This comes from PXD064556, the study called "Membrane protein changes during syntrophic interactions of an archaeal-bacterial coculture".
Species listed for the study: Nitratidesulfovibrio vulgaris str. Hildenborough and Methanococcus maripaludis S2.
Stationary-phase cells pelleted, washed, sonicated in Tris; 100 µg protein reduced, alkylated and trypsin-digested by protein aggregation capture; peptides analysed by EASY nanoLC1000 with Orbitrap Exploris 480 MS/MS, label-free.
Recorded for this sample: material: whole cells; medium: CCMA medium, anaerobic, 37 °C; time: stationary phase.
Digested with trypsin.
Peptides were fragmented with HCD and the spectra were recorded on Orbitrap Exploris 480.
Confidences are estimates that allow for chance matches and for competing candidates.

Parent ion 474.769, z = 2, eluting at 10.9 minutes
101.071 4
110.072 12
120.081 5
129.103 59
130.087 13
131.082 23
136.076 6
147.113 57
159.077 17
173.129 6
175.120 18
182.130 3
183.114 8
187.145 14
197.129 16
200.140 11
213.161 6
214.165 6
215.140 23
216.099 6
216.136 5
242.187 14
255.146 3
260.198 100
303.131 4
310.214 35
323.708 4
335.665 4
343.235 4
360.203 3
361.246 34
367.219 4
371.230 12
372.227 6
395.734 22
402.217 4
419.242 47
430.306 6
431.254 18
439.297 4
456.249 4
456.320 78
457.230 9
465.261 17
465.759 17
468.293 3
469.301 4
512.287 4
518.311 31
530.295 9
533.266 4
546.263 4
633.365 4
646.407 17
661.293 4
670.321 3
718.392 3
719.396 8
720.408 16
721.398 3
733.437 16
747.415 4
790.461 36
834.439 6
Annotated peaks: 175.120 = y1+ +R, 419.242 = y3+ +PF, 518.311 = y4+ +V, 646.407 = y5+ +K, 323.708 = y5++, 733.437 = y6+ +S, 367.219 = y6++, 790.461 = y7+ +G, 395.734 = y7++, 431.254 = y8++ +A, 159.077 = b2+ +SA, 216.099 = b3+ +G, 303.131 = b4+ +S, 530.295 = b6+ +KV, 402.217 = y3-NH3+, 512.287 = b6-H2O+, 131.082 = a2+, 465.759 = precursor-H2O++, 372.227 = int GSKV, 120.081 = imm(F)
Assignment: SAGSKVPFR [almost certain]
Mods: none; Molecular formula: C42H69N13O12; Theoretical neutral mass: 947.5189 Da; Bond coverage: 7 of 8; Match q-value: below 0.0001; Precursor neutral mass: 947.523 Da; Order not fixed by the main ion series: P7-F8